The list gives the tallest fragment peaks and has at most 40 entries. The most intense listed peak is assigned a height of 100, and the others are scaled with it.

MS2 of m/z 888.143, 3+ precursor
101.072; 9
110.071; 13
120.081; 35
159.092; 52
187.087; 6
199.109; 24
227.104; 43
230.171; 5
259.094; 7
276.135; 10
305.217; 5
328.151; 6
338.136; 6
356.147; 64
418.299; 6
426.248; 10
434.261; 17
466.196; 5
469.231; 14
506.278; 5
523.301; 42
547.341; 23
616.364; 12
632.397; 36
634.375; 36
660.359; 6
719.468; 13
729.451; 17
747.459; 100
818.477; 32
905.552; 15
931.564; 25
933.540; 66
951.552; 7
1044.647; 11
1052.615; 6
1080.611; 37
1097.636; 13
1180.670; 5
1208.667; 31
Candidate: [TMTpro]-LVDWIILQC[Carbamidomethyl]AEDIEHPPPGR
Estimated probability: 0.90
Calculated monoisotopic mass: 2661.3909 Da
Intensity explained: 29%
Cleavages seen: 8 of 19
Measured neutral mass: 2661.407 Da
Residues whose order the peaks leave open: V2-D3, L7-E14, P17-R20
Annotated peaks: [(426.248, "y4"), (523.301, "y5"), (660.359, "y6"), (418.299, "b1"), (632.397, "b3"), (818.477, "b4"), (931.564, "b5"), (1044.647, "b6"), (506.278, "y5-NH3"), (101.072, "immonium Q"), (110.071, "immonium H"), (159.092, "immonium W"), (305.217, "whole tag")]

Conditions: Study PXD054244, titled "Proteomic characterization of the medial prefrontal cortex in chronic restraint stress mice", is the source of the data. The sample was sourced from Mus musculus. Chronic restraint stress was used to model depression in mice, and proteins of the medial prefrontal cortex were compared between stressed and control mice by TMT-labelled quantitative proteomics. Differential proteins were analysed for functional enrichment, pointing to synaptic function, autophagy and Wnt2b/beta-catenin signalling. Medial prefrontal cortex lysed in SDS buffer with protease inhibitors, reduced with DTT, alkylated with iodoacetamide, acetone precipitated, digested, TMT labelled; LC-MS/MS on Orbitrap Fusion Lumos. Experimental condition: material: medial prefrontal cortex. The peptides result from digestion with trypsin. Which instrument? Orbitrap Fusion Lumos.